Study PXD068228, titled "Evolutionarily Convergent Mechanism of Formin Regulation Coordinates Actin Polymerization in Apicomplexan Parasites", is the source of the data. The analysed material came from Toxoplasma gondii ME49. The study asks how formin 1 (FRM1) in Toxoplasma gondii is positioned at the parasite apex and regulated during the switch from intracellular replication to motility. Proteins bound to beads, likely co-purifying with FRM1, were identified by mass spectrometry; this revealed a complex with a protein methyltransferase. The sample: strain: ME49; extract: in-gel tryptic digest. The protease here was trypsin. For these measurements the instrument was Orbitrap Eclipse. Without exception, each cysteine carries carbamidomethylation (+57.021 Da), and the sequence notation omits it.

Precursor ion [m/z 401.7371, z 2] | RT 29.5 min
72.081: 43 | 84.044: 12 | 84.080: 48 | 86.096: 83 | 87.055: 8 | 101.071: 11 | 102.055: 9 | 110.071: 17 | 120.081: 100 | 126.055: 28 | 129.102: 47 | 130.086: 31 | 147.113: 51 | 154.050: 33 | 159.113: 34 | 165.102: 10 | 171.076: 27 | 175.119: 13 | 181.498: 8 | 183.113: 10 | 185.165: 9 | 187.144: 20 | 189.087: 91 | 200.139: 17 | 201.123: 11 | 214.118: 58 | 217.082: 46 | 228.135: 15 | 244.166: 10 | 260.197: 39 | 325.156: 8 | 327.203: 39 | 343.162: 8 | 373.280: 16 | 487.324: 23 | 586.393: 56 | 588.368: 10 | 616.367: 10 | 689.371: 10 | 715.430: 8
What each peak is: 147.11 is y1 +K, 260.20 is y2 +L, 373.28 is y3 +I, 487.32 is y4 +N, 244.17 is y4++, 586.39 is y5 +V, 715.43 is y6 +E, 217.08 is b2 +SE, 129.10 is y1-H2O, 130.09 is y1-NH3, 189.09 is a2, 200.14 is internal NI-CO, 214.12 is internal VN, 228.14 is internal NI, 327.20 is internal VNI, 343.16 is internal EVN, 72.08 is imm V, 84.04 is imm E-H2O, 84.08 is imm K-NH3, 86.10 is imm L/I, 87.06 is imm N, 102.06 is imm E
Candidate: SEVNILK [confident, 99%]
Chemical formula: C35H63N9O12
Share of listed intensity explained: 67%
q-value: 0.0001
Protein: non-specific serine/threonine protein kinase (TGME49_235750, A0A125YXB2)
Residues: 81-87
Measured neutral mass: 801.460 Da